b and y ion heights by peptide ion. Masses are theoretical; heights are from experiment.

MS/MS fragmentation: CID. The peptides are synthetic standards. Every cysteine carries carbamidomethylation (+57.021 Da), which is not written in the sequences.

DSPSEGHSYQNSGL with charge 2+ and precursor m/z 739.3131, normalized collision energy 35
276.16  4 = y3; 300.12  1 = b3; 387.15  1 = b4; 390.20  7 = y4; 399.16  1 = b8(2+); 453.21  1 = y8(2+)
516.19  2 = b5; 518.26  5 = y5; 544.72  3 = b10(2+); 546.24  1 = y10(2+); 573.22  4 = b6; 589.76  1 = y11(2+)
601.74  7 = b11(2+); 638.28  100 = y12(2+); 645.26  46 = b12(2+); 673.77  31 = b13(2+); 681.32  7 = y6; 681.80  7 = y13(2+)
710.27  5 = b7; 768.35  3 = y7; 797.31  3 = b8; 905.41  1 = y8; 960.37  13 = b9; 962.43  10 = y9
1088.43  29 = b10; 1091.48  3 = y10; 1178.51  2 = y11; 1202.47  16 = b11; 1275.56  2 = y12; 1289.50  2 = b12
1346.52  1 = b13; 1362.59  1 = y13

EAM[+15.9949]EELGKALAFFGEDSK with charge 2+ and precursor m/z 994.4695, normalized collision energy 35
348.12  4 = b3; 349.17  14 = y3; 477.16  3 = b4; 478.21  8 = y4; 488.23  1 = b9(2+); 535.24  46 = y5
606.21  10 = b5; 635.33  1 = y12(2+); 653.82  4 = b12(2+); 682.30  71 = y6; 719.29  17 = b6; 727.36  7 = b13(2+)
755.87  5 = b14(2+); 756.39  21 = y14(2+); 776.31  8 = b7; 820.91  9 = y15(2+); 829.37  93 = y7; 877.90  6 = b16(2+)
894.43  33 = y16(2+); 900.41  100 = y8; 904.41  13 = b8; 975.45  22 = b9; 1013.49  50 = y9; 1084.53  88 = y10
1088.53  37 = b10; 1159.57  37 = b11; 1212.63  26 = y11; 1269.65  84 = y12; 1306.63  33 = b12; 1382.73  44 = y13
1453.70  24 = b13; 1510.72  6 = b14; 1511.77  15 = y14; 1639.77  6 = b15; 1640.82  21 = y15; 1754.79  53 = b16
1841.83  3 = b17; 1858.89  1 = y17

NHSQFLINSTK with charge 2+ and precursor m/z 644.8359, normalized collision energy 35
248.16  2 = y2; 252.11  35 = b2; 335.19  6 = y3; 338.21  1 = y6(2+); 339.14  6 = b3; 364.18  1 = b6(2+)
411.74  1 = y7(2+); 420.72  1 = b7(2+); 449.24  24 = y4; 467.20  6 = b4; 477.74  1 = b8(2+); 521.26  1 = b9(2+)
562.32  14 = y5; 587.81  28 = y10(2+); 614.27  10 = b5; 675.40  12 = y6; 727.35  11 = b6; 822.47  25 = y7
840.44  16 = b7; 950.53  41 = y8; 954.48  6 = b8; 1037.56  100 = y9; 1041.51  4 = b9; 1142.56  2 = b10

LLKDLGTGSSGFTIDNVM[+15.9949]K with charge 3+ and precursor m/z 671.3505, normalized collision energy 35
197.11  1 = y3(2+); 227.18  5 = b2; 254.13  1 = y4(2+); 292.19  1 = b5(2+); 294.15  9 = y2; 355.27  2 = b3
368.19  6 = y6(2+); 371.23  1 = b7(2+); 393.22  6 = y3; 399.74  2 = b8(2+); 418.71  13 = y7(2+); 443.26  4 = b9(2+)
470.30  4 = b4; 486.77  4 = b10(2+); 492.25  12 = y8(2+); 507.26  24 = y4; 515.28  11 = b11(2+); 520.76  6 = y9(2+)
564.27  8 = y10(2+); 583.38  15 = b5; 588.82  16 = b12(2+); 607.79  5 = y11(2+); 622.29  100 = y5; 636.30  6 = y12(2+)
639.34  31 = b13(2+); 640.40  9 = b6; 686.82  22 = y13(2+); 695.88  9 = b14(2+); 715.34  13 = y14(2+); 735.37  65 = y6
741.45  10 = b7; 753.40  13 = b15(2+); 771.88  2 = y15(2+); 798.47  6 = b8; 810.42  9 = b16(2+); 836.42  84 = y7
859.95  9 = b17(2+); 885.50  15 = b9; 893.44  32 = y17(2+); 933.47  29 = b18(2+); 949.98  3 = y18(2+); 972.54  10 = b10
983.49  21 = y8; 1029.56  11 = b11; 1040.51  18 = y9; 1127.54  4 = y10; 1176.63  9 = b12; 1214.57  1 = y11
1271.59  1 = y12; 1277.67  3 = b13; 1390.76  1 = b14; 1657.77  1 = y16; 1718.90  1 = b17

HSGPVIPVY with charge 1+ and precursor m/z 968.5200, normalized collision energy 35
281.15  1 = y2; 282.12  1 = b3; 378.20  14 = y3; 379.17  1 = b4; 478.24  9 = b5; 491.29  2 = y4
590.35  1 = y5; 591.32  100 = b6; 687.41  5 = y6; 688.38  1 = b7; 744.43  12 = y7; 787.45  53 = b8
831.46  2 = y8

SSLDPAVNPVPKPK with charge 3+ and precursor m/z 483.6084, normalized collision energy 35
147.11  3 = y1; 175.07  11 = b2; 235.16  1 = y4(2+); 244.17  1 = y2; 288.16  2 = b3; 333.22  6 = y6(2+)
372.26  1 = y3; 390.24  10 = y7(2+); 403.18  21 = b4; 439.78  2 = y8(2+); 469.31  25 = y4; 475.30  2 = y9(2+)
500.24  1 = b5; 523.82  100 = y10(2+); 568.38  1 = y5; 571.27  4 = b6; 581.33  39 = y11(2+); 603.33  1 = b12(2+)
637.88  87 = y12(2+); 665.43  10 = y6; 670.34  5 = b7; 681.39  11 = y13(2+); 779.48  2 = y7; 784.38  5 = b8
878.55  1 = y8; 881.44  1 = b9; 949.58  1 = y9; 980.50  1 = b10; 1046.64  1 = y10; 1077.56  1 = b11